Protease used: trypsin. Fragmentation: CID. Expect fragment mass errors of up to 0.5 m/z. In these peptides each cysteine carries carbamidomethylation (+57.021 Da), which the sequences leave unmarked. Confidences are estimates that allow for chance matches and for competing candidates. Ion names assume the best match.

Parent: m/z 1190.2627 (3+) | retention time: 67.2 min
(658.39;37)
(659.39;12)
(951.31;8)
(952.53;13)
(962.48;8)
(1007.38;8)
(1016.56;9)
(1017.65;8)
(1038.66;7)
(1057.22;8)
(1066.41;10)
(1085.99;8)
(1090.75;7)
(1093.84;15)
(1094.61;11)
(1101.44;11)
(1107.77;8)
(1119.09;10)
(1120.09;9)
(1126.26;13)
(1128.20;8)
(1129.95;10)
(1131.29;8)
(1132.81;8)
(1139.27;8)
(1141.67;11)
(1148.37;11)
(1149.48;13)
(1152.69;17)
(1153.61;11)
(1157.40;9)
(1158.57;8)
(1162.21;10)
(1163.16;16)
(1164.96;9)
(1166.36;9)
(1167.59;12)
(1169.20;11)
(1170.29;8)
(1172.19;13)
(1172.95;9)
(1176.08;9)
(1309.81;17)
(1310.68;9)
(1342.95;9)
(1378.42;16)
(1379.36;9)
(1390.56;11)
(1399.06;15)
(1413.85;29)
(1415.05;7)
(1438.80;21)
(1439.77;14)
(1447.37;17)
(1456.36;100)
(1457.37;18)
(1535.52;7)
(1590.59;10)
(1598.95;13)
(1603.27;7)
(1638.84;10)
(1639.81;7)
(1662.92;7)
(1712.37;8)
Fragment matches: 658.39 [y6]; 659.39 [y6 M+1]; 951.31 [b10]; 1007.38 [b20-H2O++]; 1016.56 [b20++]; 1038.66 [b11]; 1057.22 [b21-H2O++]; 1066.41 [b21++ or y30+++]; 1149.48 [y21++]; 1152.69 [y10]; 1153.61 [y10 M+1]; 1167.59 [b12-H2O]; 1309.81 [y24++]; 1378.42 [y25++]; 1399.06 [b27++]; 1413.85 [y26++]; 1438.80 [y13]; 1439.77 [y13 M+1]; 1447.37 [b28-H2O++]; 1456.36 [b28++]; 1598.95 [y30++]; 1638.84 [y15]; 1639.81 [y15 M+1]
Sequence: TTAVGAEIAHSFSSNENTITVGTQHELDPLTTVK
ID confidence: 0.90
Elemental formula: C153H246N42O56
Monoisotopic mass: 3567.7693 Da
Share of listed intensity explained: 51%
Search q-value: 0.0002
Neutral mass: 3567.766 Da
Order taken from the database: T1-V4, G5-I8, F12-S13, S14-I19, G22-Q24, H25-L27, P29-K34